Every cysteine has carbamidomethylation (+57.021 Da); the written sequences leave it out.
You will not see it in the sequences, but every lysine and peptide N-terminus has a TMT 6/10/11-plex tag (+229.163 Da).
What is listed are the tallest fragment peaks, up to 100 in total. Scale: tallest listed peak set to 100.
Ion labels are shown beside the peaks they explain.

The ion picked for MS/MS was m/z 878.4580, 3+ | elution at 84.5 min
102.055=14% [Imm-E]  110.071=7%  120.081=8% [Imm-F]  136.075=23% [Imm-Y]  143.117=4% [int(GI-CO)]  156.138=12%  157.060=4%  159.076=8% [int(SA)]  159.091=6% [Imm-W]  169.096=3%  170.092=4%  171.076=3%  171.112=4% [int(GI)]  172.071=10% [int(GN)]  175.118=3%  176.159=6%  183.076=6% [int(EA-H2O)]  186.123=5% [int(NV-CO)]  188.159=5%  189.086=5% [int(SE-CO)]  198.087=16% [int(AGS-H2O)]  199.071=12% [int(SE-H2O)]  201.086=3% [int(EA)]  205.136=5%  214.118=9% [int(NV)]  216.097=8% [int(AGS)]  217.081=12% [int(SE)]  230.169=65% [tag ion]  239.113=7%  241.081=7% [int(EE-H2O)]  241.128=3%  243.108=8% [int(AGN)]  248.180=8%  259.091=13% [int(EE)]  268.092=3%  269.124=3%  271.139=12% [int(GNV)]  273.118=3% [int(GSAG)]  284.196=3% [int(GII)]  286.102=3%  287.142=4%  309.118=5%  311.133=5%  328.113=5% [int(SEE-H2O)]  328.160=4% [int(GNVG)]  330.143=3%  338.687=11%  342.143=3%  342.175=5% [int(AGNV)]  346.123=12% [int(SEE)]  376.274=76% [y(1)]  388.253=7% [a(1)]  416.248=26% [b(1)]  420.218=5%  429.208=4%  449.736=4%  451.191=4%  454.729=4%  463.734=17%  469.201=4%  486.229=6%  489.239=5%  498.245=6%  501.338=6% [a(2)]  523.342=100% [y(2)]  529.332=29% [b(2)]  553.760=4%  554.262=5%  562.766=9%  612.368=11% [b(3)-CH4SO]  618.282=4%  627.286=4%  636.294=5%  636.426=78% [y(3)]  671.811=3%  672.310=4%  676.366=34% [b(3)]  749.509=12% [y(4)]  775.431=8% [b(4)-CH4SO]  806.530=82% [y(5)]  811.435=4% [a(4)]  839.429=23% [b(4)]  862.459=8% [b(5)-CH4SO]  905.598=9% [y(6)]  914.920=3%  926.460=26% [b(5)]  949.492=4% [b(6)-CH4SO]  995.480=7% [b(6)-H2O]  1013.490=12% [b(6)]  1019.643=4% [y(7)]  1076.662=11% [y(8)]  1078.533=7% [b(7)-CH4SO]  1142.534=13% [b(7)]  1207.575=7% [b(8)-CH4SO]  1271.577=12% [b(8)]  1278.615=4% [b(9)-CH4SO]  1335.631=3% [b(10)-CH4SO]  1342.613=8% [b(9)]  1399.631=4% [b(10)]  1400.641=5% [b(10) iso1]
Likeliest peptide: WIM(ox)YSSEEAGSAGNVGIIFK
Match confidence: 0.99
Error: -3.5 ppm
Precursor neutral mass: 2632.352 Da
Peptide ends: one end was not made by the enzyme
Residues the ladder does not order: S11-A12

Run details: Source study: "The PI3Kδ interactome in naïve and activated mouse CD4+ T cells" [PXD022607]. In terms of species, the sample is from Mus musculus. Sample conditions: material: CD4+ T cell blasts; extract: streptavidin affinity purification; mixed: p110δ-AviTag vs control pull-down, unstimulated vs TCR-stimulated. The sample was digested using trypsin. Run on Q Exactive Plus, fragmented with HCD.